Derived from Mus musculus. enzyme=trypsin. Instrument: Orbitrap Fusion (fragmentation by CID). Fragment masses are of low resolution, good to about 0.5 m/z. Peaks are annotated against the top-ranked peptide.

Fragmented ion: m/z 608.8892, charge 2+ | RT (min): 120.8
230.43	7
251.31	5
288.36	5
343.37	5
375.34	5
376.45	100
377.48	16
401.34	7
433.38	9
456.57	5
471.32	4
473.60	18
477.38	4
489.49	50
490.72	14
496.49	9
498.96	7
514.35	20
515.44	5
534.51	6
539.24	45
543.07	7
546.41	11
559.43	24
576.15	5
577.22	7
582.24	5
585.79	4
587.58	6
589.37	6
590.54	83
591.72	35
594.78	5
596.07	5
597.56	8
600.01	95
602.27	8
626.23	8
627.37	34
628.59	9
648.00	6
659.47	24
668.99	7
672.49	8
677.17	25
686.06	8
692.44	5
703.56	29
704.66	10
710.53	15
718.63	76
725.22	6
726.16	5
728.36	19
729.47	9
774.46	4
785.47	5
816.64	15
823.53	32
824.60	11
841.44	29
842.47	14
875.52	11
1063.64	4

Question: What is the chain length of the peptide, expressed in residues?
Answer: It has 9 residues.

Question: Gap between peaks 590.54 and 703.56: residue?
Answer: Between the peaks lies a gap of 113.02, matching leucine or isoleucine (L/I), for which the residue mass is 113.08.

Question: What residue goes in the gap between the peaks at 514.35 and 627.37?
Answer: Measured gap 113.02 versus residue mass 113.08: a match to leucine or isoleucine (L/I).

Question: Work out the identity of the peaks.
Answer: 376.45: y1, 600.01: prec-H2O 2+, 590.54: y3, 489.49: y2, 591.72: y3 M+1, 627.37: b6, 823.53: b8-H2O, 841.44: b8, 703.56: y4, 514.35: b5, 728.36: b7, 377.48: y1 M+1, 816.64: y5, 710.53: b7-H2O, 842.47: b8 M+1, 824.60: b8-H2O M+1, 704.66: y4 M+1, 729.47: b7 M+1, 401.34: b4, 288.36: b3, 515.44: b5 M+1, 471.32: y2-H2O

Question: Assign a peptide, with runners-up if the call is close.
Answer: TGEILLTLK[TMT6plex] (prob. 99%)